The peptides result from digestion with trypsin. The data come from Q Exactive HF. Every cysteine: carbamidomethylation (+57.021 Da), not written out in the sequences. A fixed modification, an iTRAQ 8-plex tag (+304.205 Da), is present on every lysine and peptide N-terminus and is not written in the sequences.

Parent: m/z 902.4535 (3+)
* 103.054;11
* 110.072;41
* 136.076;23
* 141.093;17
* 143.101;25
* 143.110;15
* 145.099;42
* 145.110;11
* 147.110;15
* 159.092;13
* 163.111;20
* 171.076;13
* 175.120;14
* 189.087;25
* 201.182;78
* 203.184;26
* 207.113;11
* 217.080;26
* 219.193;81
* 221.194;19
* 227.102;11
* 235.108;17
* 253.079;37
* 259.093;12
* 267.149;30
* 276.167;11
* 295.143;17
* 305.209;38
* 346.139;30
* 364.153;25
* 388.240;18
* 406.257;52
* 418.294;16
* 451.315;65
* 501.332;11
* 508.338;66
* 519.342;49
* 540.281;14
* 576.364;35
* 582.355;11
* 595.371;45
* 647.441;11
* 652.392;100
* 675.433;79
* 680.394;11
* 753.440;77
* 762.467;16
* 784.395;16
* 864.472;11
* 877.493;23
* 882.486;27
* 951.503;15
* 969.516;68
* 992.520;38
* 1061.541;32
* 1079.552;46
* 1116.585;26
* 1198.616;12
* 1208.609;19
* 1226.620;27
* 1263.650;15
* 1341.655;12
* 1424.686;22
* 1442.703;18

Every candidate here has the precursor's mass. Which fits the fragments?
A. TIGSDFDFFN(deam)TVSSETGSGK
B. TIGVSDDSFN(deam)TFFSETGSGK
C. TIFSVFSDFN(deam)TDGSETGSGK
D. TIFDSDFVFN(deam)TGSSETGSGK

Answer: B, TIGVSDDSFN(deam)TFFSETGSGK. b and y ions matched to peaks: 10 for A, 20 for B, 9 for C and 9 for D.

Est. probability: 85%
Runners-up: TIGVSDDSFNTFFSETGSGK selected as M+1 (15%)
Fragment ions (top candidate): y1 451.315; y2 508.338; y3 595.371; y4 652.392; y5 753.440; y6 882.486; y7 969.516; y8 1116.585; y9 1263.650; b1 406.257; b2 519.342; b3 576.364; b4 675.433; b5 762.467; b6 877.493; b7 992.520; b8 1079.552; b9 1226.620; b10 1341.655; b11 1442.703; y6-H2O 864.472; y7-H2O 951.503; b2-H2O 501.332; b8-H2O 1061.541; b9-H2O 1208.609; b11-H2O 1424.686; a4 647.441; internal-N(deam)T-CO 189.087; internal-SF-CO 207.113; internal-N(deam)T 217.080; internal-SF 235.108; internal-FF-CO 267.149; internal-FF 295.143; internal-FN(deam)T-H2O 346.139; internal-FN(deam)T 364.153